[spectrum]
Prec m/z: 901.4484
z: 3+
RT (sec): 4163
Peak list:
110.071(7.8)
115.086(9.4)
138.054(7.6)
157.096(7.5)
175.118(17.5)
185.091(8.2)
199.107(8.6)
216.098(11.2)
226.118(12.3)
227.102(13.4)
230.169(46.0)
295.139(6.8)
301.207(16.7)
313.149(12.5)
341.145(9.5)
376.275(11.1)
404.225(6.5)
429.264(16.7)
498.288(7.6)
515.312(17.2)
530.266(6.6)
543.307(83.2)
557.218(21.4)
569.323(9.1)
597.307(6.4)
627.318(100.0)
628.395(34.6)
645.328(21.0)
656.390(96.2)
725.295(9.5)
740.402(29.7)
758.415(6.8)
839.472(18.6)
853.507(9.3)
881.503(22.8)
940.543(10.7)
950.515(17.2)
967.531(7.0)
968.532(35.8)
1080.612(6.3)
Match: [TMT6plex]-AQNLPQSPENTDLQVIPGS[Phospho]QTR
Confidence: very likely
Other contenders: [TMT6plex]-AQNLPQSPENTDLQVIPGSQT[Phospho]R (long shot)
Localization is not certain.
Modified residues: a TMT 6/10/11-plex tag on the N-terminus and phosphorylation on S19 | Formula: C108[13C]4H186N32[15N]O42P | Precursor mass error: -1.5 ppm | Matched intensity: 89% | Bond coverage: 9 of 21 | From protein: Metal transporter CNNM3 (CNNM3, Q8NE01) | Location: 655-676 | Neutral mass: 2701.323 Da | Residues whose order the peaks leave open: P5-Q6, P8-I16, P17-S19, Q20-T21
Labelled peaks for the first candidate: internal SP-28 157.096, y1 175.118, internal SP 185.091, internal PE-28 199.107, internal QS 216.098, internal PQ 226.118, internal PE 227.102, tag ion 230.169, internal PQS-18 295.139, b1 301.207, internal PQS 313.149, internal PEN 341.145, y3 404.225, b2 429.264, a3 515.312, y5-98 530.266, b3 543.307, internal PENTD 557.218, y6-98 627.318, a4 628.395, b4 656.390, y6 725.295, y7-98 740.402, y8-98 839.472, a6 853.507, b6 881.503, a7 940.543, b7-18 950.515, y9-98 967.531, b7 968.532, y10-98 1080.612

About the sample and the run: Species of origin: Homo sapiens. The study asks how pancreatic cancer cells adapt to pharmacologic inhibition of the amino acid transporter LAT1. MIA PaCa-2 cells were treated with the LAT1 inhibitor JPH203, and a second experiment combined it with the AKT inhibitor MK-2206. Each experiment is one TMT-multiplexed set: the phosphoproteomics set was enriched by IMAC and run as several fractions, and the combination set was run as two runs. Digestion of the proteins employed trypsin. The instrument was Q Exactive.